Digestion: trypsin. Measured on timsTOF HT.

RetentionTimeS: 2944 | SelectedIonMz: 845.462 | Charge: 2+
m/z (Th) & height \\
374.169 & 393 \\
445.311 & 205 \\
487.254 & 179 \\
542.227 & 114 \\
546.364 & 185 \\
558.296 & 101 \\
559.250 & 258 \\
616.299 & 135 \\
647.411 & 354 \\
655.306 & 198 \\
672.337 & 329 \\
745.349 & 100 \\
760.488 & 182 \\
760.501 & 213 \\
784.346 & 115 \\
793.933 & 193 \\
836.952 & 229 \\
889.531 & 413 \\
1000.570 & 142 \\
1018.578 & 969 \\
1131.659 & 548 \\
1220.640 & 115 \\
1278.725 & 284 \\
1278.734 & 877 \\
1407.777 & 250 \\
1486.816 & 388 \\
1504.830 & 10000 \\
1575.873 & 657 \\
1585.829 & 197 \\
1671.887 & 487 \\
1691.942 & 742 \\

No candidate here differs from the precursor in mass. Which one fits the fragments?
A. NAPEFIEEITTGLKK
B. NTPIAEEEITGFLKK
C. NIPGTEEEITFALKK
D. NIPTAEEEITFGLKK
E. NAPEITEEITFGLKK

NAPEFIEEITTGLKK, labeled A.

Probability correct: 0.99
Peak assignments: 445.31: y4; 487.25: int(PEFI); 542.23: b5-NH3; 546.36: y5; 559.25: b5; 616.30: int(PEFIE); 647.41: y6; 655.31: b6-NH3; 672.34: b6; 760.49: y7; 784.35: b7-NH3; 836.95: p-NH3++; 889.53: y8; 1000.57: y9-H2O; 1018.58: y9; 1131.66: y10; 1278.73: y11; 1407.78: y12; 1486.82: y13-H2O; 1504.83: y13; 1575.87: y14